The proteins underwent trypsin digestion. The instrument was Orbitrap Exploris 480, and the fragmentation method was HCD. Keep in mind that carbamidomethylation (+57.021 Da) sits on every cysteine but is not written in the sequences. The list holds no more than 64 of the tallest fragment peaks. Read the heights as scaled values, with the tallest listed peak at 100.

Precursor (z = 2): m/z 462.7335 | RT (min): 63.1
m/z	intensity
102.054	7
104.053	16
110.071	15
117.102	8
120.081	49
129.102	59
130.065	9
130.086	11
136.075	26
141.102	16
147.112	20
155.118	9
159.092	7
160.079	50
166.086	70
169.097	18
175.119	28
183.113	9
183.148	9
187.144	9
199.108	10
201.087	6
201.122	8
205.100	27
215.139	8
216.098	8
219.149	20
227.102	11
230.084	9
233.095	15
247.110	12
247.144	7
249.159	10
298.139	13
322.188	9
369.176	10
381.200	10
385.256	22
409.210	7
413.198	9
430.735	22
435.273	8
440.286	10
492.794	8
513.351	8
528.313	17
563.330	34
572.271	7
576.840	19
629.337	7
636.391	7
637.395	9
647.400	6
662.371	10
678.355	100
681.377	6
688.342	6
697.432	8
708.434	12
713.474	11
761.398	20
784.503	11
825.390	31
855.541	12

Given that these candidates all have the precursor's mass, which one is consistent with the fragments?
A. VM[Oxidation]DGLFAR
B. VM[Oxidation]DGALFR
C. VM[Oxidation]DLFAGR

VM[Oxidation]DGALFR, listed as B.

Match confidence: confident
Interpreted peaks: 678.355 y6 | 120.081 Imm-F | 563.330 y5 | 825.390 y7 | 175.119 y1 | 430.735 precursor-CH4SO^2+ | 104.053 Imm-M | 298.139 b3-CH4SO | 247.110 b2 | 381.200 y7-CH4SO^2+ | 413.198 y7^2+ | 322.188 y2 | 183.113 b2-CH4SO | 435.273 y3
Another precursor seems to contribute: MTPAEAASLKPLR/3 at m/z 462.26, with 233.095 b2 | 385.256 y3 | 513.351 y4 | 784.503 y7 | 855.541 y8